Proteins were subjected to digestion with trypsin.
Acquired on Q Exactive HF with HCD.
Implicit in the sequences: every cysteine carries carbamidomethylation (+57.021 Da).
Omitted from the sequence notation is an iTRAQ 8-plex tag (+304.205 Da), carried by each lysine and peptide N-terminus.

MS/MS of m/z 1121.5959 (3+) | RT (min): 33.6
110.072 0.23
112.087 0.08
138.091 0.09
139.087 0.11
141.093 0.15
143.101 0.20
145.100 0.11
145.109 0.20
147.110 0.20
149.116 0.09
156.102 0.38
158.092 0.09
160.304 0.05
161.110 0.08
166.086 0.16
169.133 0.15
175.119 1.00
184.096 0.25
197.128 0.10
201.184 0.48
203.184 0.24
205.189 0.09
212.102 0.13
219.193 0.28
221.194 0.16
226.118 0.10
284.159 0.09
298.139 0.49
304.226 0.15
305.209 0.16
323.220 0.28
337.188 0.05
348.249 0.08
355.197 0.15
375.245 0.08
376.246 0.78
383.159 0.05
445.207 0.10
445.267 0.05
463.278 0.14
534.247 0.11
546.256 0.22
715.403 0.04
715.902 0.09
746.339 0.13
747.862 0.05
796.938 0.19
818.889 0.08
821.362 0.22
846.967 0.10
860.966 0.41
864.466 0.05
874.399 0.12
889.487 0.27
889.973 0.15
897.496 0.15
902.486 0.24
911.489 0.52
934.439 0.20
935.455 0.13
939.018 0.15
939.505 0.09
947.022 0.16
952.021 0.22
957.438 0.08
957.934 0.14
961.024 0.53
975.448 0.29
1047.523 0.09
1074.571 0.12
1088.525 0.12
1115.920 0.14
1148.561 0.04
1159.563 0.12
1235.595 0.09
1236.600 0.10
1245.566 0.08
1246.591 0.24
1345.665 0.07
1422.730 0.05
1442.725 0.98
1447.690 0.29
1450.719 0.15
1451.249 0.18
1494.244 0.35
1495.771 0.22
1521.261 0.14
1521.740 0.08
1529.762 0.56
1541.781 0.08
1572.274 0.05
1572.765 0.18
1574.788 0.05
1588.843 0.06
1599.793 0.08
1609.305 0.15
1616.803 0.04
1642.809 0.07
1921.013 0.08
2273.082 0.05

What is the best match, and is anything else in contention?
ASGGSSLARPQLYQTVPVSAITQAEQQDR
P(correct): 0.90

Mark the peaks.
112.087: imm. R-NH3; 158.092: y1-NH3; 169.133: internal VP-CO; 175.119: y1; 197.128: internal VP; 226.118: internal PQ; 284.159: internal PVS; 305.209: whole tag; 348.249: a1; 355.197: internal PVSA; 376.246: b1; 445.267: b2-H2O; 463.278: b2; 546.256: y4; 715.403: b12^2+; 746.339: y6; 796.938: b13^2+; 860.966: b14^2+; 864.466: b7; 874.399: y7; 902.486: b15-H2O^2+; 911.489: b15^2+; 952.021: b16-H2O^2+; 957.438: y8-H2O; 961.024: b16^2+; 975.448: y8; 1074.571: b9-NH3; 1088.525: y9; 1115.920: prec-NH3^3+; 1159.563: y10; 1246.591: y11; 1345.665: y12; 1442.725: y13; 1450.719: y27^2+; 1494.244: y28^2+; 1541.781: y14; 1642.809: y15; 1921.013: b16

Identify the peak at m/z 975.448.
The ion y8 accounts for m/z 975.448: the last 8 residues (TQAEQQDR), charge 1+.

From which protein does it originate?
Phycobiliprotein ApcE (apcE, B0JW16), residues 5 to 33.

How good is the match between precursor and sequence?
A theoretical m/z of 1121.5917 puts the error at +3.7 ppm.

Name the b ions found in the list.
b1, b2, b7, b12, b13, b14, b15 and b16.